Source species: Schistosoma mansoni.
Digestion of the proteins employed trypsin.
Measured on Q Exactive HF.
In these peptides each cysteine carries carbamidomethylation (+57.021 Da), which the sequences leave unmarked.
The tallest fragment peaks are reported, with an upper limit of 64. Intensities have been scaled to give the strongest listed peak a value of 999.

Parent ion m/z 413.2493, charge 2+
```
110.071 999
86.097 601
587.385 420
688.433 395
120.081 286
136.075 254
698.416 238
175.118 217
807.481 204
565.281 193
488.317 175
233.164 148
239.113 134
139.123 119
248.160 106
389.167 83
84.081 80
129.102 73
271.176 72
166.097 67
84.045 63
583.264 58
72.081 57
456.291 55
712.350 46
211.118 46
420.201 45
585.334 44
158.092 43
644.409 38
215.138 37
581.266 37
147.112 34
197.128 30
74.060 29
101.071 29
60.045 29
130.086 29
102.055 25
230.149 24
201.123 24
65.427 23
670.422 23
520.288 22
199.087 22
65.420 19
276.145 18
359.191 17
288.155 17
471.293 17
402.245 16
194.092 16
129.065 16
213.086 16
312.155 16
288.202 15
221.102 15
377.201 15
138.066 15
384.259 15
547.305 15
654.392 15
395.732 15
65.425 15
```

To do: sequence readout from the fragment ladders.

With a charge of 2+, the precursor at m/z 413.2493 amounts to 824.484 Da as a neutral molecule.

y ladder, starting at 19.018 for water plus a proton, read from the C-terminus:
y1 175.118: +156.100 = R
y2 288.202: +113.084 = L/I
y4 488.317: +200.115 = a gap (could be L/I + S, or T + V, in either order)
y5 587.385: +99.068 = V
y6 688.433: +101.048 = T
Remainder from the last y ion to MH+: 137.06 = H

Result: HTV<200.115>LR, incomplete where a mass is shown. L is written for L/I.

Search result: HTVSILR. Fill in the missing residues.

200.115: SI, 200.116 by calculation
Whole peptide: calculated 824.487 Da, measured 824.484.

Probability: 99%
Assigned peaks:
60.045 imm(S)
72.081 imm(V)
74.060 imm(T)
86.097 imm(L/I)
110.071 imm(H)
158.092 y1-NH3+
175.118 y1+
201.123 int TV
211.118 a2+
221.102 b2-H2O+
239.113 b2+
271.176 y2-NH3+
288.155 int TVS
288.202 y2+
384.259 y3-NH3+
471.293 y4-NH3+
488.317 y4+
520.288 b5-H2O+
587.385 y5+
670.422 y6-H2O+
688.433 y6+